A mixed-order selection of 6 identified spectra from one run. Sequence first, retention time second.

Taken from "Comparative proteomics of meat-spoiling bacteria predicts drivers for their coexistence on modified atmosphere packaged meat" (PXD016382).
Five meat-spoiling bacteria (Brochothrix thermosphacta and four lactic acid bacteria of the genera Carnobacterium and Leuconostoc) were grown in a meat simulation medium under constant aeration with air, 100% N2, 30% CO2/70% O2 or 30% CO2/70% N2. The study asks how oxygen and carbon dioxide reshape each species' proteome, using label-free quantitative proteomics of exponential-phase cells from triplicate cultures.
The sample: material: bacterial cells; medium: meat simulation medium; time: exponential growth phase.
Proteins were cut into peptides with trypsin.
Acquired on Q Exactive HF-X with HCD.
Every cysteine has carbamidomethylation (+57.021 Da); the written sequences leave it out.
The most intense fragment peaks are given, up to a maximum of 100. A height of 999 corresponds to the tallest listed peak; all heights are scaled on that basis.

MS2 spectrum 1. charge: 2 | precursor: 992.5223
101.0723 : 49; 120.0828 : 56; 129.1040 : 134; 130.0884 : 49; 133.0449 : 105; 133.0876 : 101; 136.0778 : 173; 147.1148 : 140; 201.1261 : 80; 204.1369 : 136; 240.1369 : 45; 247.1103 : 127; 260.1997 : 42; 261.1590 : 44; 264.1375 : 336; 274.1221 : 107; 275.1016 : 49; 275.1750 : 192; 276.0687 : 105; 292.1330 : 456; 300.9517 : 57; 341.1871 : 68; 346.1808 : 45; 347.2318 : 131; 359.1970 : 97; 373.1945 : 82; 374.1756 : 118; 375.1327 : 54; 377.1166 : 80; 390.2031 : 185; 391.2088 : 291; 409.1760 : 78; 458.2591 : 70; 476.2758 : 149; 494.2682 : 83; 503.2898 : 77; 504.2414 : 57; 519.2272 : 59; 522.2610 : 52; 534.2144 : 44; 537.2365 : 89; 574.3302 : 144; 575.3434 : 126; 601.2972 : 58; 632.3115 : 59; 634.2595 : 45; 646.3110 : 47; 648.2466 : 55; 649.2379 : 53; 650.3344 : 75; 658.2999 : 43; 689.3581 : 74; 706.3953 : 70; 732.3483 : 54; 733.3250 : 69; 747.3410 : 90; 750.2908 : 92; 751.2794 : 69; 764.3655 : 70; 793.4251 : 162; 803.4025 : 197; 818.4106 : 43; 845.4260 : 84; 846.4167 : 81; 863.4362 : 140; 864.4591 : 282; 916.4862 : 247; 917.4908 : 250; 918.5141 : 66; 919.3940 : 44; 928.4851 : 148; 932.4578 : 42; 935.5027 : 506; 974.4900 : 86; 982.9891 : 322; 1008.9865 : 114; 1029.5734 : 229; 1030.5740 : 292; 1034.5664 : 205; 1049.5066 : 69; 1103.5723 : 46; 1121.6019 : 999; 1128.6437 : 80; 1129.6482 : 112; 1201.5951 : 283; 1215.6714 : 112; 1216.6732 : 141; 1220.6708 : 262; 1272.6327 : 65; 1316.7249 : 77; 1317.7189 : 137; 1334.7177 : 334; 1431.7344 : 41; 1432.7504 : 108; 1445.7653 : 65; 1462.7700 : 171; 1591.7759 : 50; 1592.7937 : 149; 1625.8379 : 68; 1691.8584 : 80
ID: ISGTYQNVSVAASMVESIK - 99%
Fragment annotation: y11 1121.6019; y9 935.5027; YQ internal 292.1330; YQ-CO internal 264.1375; y13 1334.7177; y8 864.4591; y12 1220.6708; y9-H2O 917.4908; y10 1034.5664; imm. Y 136.0778; y14 1462.7700; y7 793.4251; y4 476.2758; y1 147.1148; b8 863.4362; y1-H2O 129.1040; y3 347.2318; y5 575.3434; b4 359.1970; b7-NH3 747.3410; b8-H2O 845.4260; a5 494.2682; b8-NH3 846.4167; b2 201.1261; SGTY internal 409.1760; y6-NH3 689.3581; b7 764.3655; y4-H2O 458.2591; y6 706.3953; b4-H2O 341.1871; y15 1625.8379; y14-NH3 1445.7653; b6-H2O 632.3115; b5 522.2610; y1-NH3 130.0884; imm. Q 101.0723; b3-H2O 240.1369; y2 260.1997; b9-H2O 932.4578
tR = 55.9 min

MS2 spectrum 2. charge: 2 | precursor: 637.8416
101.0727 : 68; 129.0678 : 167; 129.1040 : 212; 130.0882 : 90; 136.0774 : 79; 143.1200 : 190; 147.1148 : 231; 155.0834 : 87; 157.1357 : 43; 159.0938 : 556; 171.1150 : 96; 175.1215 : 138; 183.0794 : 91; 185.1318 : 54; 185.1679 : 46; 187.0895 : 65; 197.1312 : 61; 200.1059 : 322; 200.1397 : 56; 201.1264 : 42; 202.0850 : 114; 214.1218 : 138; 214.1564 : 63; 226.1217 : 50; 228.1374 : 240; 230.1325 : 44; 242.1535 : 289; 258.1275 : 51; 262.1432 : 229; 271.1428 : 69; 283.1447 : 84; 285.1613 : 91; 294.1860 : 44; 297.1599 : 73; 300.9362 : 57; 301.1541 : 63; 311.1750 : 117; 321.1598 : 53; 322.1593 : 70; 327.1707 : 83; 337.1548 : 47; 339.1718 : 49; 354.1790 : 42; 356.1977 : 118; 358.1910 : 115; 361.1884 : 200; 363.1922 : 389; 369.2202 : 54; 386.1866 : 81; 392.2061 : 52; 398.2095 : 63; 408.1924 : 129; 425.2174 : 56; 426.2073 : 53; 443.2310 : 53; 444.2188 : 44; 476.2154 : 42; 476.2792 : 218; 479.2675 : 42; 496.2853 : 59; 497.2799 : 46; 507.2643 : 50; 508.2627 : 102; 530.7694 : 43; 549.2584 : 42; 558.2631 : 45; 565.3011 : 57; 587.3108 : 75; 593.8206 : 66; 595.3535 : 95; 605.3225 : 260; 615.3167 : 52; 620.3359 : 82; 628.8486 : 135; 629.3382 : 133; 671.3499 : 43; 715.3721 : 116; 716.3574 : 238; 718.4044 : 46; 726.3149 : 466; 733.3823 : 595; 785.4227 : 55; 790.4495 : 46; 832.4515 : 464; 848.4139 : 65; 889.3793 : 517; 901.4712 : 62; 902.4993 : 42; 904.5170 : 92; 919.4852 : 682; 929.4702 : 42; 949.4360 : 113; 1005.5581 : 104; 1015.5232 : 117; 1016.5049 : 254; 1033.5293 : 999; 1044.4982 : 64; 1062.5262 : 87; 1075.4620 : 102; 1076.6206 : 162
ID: AGINSVQELTDK - 99%
Fragment annotation: y9 1033.5293; y8 919.4852; y6 733.3823; y7 832.4515; y3 363.1922; b3 242.1535; y5 605.3225; y9-NH3 1016.5049; IN internal 228.1374; y6-NH3 716.3574; y1 147.1148; y2 262.1432; y4 476.2792; y1-H2O 129.1040; GI-CO internal 143.1200; b2 129.0678; b4 356.1977; y9-H2O 1015.5232; y6-H2O 715.3721; y6-H2O²⁺ 358.1910; NS internal 202.0850; y9-H2O²⁺ 508.2627; GI internal 171.1150; GIN internal 285.1613; y1-NH3 130.0882; NSV-H2O internal 283.1447; y5-H2O 587.3108; a2 101.0727; a3 214.1564; NSV internal 301.1541; y8-H2O 901.4712; y10-NH3²⁺ 565.3011; b5-H2O 425.2174; b5 443.2310; b5-NH3 426.2073; b4-NH3 339.1718
tR = 41.4 min

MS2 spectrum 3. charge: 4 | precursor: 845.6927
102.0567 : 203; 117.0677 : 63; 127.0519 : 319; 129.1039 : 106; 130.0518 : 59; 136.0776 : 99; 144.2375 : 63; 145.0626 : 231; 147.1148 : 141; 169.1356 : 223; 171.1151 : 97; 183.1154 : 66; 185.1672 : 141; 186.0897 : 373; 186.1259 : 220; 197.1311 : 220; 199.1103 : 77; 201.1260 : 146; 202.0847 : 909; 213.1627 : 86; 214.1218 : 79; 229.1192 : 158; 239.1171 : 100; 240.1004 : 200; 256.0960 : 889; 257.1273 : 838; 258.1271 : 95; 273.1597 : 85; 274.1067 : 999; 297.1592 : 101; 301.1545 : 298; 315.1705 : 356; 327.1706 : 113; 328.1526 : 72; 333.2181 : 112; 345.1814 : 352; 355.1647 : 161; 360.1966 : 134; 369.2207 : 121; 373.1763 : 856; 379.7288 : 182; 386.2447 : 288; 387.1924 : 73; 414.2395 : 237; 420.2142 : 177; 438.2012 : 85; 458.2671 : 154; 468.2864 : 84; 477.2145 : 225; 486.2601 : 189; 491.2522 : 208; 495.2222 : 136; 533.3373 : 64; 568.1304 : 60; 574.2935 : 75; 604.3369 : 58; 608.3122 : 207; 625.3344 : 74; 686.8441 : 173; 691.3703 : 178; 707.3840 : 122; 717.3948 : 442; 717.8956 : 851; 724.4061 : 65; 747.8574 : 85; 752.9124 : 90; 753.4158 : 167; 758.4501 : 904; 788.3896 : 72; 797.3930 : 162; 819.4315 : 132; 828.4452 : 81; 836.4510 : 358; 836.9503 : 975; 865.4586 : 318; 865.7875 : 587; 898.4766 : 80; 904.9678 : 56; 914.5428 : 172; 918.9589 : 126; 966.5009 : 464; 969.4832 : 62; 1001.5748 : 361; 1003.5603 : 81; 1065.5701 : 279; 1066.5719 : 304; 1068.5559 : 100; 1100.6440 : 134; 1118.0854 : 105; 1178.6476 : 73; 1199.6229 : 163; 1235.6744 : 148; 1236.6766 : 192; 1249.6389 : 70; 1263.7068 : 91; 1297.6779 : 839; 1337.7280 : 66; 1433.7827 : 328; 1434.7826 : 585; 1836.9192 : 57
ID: GSEVISNVPVYVDVDHDKYYVSGVPQTVSVK - 99%
Fragment annotation: b3 274.1067; y7 758.4501; b3-H2O 256.0960; b4 373.1763; y23²⁺ 1297.6779; y23³⁺ isotope 865.7875; y10 1001.5748; ISN internal 315.1705; a4 345.1814; b2-H2O 127.0519; y23³⁺ 865.4586; SNV internal 301.1545; VISN internal 414.2395; b2 145.0626; imm. E 102.0567; b5 486.2601; y7²⁺ 379.7288; y9 914.5428; y21²⁺ 1199.6229; b4-H2O 355.1647; a5 458.2671; y1 147.1148; PVY internal 360.1966; y11 1100.6440; PQT internal 327.1706; y3 333.2181; y1-H2O 129.1039; y20²⁺ 1118.0854; ISN-H2O internal 297.1592; y19²⁺ 1068.5559; imm. Y 136.0776; y12 1263.7068; y24³⁺ 898.4766; PVYVD internal 574.2935; y5 533.3373; a2 117.0677
tR = 52.3 min

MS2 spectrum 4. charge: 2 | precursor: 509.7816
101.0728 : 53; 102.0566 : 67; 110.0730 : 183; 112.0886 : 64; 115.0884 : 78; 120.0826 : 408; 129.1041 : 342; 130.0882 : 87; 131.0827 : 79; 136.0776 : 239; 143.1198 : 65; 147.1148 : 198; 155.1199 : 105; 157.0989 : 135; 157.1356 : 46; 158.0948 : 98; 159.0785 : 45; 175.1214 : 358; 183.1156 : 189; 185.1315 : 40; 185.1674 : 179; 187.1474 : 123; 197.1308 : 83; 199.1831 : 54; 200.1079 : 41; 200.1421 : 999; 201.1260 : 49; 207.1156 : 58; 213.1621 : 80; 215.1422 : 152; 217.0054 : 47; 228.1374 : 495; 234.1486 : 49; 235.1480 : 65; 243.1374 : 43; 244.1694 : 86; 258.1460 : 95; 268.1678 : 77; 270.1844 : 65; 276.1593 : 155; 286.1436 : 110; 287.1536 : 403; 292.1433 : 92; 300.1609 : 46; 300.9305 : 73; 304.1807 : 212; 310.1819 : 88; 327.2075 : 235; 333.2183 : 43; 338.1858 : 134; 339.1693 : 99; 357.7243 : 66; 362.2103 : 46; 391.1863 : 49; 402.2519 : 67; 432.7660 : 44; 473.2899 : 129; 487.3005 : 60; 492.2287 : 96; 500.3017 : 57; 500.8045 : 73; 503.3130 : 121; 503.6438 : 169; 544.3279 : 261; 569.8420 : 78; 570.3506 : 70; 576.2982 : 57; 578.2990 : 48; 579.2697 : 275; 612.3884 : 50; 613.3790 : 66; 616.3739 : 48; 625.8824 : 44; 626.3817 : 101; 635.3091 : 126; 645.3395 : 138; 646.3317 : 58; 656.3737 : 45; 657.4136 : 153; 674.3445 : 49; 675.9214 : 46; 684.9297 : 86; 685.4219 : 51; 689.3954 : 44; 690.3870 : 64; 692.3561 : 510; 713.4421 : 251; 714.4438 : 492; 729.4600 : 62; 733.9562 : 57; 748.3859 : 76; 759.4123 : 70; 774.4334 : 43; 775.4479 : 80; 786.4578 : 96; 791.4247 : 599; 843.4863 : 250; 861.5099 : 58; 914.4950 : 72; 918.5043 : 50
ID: NLVLSTDEK - 99%
Fragment annotation: a2 200.1421; y7 791.4247; y6 692.3561; b2 228.1374; y1-H2O 129.1041; y5 579.2697; b3 327.2075; y1 147.1148; y2 276.1593; y2-H2O 258.1460; b3-NH3 310.1819; y1-NH3 130.0882; imm. E 102.0566; y6-H2O 674.3445; y3 391.1863
tR = 37.5 min

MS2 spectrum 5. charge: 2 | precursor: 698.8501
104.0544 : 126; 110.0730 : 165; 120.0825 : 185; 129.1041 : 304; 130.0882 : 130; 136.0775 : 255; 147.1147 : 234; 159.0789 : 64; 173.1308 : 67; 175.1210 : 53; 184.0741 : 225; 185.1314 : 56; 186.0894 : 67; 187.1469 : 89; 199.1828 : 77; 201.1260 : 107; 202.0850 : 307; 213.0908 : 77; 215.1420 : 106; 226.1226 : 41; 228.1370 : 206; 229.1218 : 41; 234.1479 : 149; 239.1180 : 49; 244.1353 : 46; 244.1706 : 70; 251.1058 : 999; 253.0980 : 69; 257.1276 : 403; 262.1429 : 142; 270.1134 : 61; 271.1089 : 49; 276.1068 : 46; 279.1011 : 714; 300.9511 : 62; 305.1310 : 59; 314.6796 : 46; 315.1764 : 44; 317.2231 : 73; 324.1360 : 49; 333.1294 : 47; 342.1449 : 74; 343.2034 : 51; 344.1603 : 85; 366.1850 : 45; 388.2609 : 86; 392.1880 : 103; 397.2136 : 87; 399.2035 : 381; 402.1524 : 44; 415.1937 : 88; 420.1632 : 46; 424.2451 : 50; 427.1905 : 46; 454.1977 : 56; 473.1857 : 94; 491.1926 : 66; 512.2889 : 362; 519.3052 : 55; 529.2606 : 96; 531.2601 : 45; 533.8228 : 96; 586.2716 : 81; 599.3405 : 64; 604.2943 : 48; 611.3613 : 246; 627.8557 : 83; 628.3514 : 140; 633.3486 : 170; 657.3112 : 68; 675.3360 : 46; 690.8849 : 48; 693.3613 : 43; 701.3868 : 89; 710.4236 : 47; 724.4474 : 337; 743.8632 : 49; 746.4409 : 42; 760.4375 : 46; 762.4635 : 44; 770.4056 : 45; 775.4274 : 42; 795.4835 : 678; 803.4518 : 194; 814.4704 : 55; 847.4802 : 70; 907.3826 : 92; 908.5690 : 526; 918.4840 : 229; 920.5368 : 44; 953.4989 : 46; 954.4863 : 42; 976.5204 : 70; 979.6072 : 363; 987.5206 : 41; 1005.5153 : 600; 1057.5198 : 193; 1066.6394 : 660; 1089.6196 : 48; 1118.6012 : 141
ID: DYLSDGINMAGIK - 99%
Fragment annotation: a2 251.1058; b2 279.1011; y10 1005.5153; y1-H2O 129.1041; imm. Y 136.0775; y1 147.1147; y9 918.4840; y8 803.4518; y6 633.3486; y11 1118.6012; y1-NH3 130.0882; imm. M 104.0544; b3 392.1880; y4 388.2609; y3 317.2231; y5 519.3052; y7 746.4409
tR = 53.4 min

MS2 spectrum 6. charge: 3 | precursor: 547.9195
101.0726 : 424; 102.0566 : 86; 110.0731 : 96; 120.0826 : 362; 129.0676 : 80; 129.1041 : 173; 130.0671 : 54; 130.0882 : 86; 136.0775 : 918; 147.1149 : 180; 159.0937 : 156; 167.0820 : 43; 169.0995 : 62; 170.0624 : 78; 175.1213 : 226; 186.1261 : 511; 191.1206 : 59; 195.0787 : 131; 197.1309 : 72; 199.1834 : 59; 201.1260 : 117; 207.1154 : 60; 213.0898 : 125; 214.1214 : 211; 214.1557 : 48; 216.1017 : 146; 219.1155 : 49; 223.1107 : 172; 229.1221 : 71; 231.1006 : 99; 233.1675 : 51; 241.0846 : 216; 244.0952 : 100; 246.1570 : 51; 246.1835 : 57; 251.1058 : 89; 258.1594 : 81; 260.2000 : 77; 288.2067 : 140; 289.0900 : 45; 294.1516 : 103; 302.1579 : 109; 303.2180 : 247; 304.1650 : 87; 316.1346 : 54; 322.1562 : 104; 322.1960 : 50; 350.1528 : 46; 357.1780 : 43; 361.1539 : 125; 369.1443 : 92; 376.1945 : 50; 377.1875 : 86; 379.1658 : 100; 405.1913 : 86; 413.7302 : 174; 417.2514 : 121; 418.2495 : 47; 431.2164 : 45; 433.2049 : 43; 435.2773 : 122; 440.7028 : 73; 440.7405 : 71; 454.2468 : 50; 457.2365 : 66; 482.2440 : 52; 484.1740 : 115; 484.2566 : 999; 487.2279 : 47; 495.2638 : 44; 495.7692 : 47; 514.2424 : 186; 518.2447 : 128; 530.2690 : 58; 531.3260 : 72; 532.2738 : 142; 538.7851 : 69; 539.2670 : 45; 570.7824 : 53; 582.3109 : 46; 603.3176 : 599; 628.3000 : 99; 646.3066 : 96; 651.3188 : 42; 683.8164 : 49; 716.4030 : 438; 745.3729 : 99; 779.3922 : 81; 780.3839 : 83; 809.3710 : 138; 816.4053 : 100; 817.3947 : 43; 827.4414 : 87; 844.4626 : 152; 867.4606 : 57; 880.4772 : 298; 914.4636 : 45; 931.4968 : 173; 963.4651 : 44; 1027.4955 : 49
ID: EEQDLFAYQSHM(ox)K - 99%
Fragment annotation: imm. Y 136.0775; imm. Q 101.0726; imm. F 120.0826; b2-H2O 241.0846; y8²⁺ 514.2424; y1 147.1149; y1-H2O 129.1041; y6 809.3710; y4 518.2447; b4-H2O 484.1740; y2 294.1516; y7-CH4SO 816.4053; a2 231.1006; y10²⁺ 628.3000; y6-CH4SO 745.3729; y5 646.3066; imm. H 110.0731; b3-H2O 369.1443; y1-NH3 130.0882; y6²⁺ 405.1913; a1 102.0566; y7²⁺ 440.7028; y9-CH4SO²⁺ 538.7851; y9²⁺ 570.7824; y8-CH4SO²⁺ 482.2440; y4-CH4SO 454.2468; y11-NH3²⁺ 683.8164; y3 431.2164; LFAY internal 495.2638; QDL internal 357.1780
Likely also present: YSQIADEIR, charge 2, m/z 547.78; its peaks: y1 175.1213; b2 251.1058; y2 288.2067; b3 379.1658; y3 417.2514; y5 603.3176; y6 716.4030; y7 844.4626; y8 931.4968
tR = 38.4 min